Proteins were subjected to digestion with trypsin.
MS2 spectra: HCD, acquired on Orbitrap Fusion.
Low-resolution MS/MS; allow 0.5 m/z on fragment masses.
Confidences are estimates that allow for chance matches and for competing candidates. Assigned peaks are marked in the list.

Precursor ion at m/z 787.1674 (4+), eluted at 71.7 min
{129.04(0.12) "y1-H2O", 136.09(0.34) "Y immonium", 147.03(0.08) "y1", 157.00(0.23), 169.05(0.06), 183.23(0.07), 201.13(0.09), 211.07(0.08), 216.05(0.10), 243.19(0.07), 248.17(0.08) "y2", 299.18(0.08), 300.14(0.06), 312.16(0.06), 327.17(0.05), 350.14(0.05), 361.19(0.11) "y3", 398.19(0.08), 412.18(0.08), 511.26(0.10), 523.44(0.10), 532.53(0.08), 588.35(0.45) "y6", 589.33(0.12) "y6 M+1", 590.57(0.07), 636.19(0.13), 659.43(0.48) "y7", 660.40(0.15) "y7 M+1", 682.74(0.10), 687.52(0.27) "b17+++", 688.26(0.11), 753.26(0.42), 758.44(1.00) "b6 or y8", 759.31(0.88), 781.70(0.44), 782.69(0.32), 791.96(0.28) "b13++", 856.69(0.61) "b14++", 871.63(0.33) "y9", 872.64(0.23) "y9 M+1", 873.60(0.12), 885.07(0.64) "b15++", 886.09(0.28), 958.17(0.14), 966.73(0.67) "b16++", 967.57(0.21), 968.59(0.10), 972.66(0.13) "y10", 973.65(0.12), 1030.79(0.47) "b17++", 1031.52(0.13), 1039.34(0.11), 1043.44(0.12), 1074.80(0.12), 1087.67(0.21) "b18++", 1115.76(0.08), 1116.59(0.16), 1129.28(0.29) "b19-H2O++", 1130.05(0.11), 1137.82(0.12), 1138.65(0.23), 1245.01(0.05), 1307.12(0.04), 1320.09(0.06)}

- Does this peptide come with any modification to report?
  No, none.

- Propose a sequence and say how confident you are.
  * ESRWAKPKELEDLEGYQNTIVAGGLITK (99%)

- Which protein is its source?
  Pre-mRNA-processing factor 40 homolog A (Prpf40a, Q9R1C7), residues 206 to 233.

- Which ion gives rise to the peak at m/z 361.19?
  m/z 361.19 is identified as y3, representing the last 3 residues (ITK), charge 1+.

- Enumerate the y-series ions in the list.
  y1, y2, y3, y6, y7, y9 and y10.

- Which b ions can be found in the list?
  b13, b14, b15, b16, b17 and b18.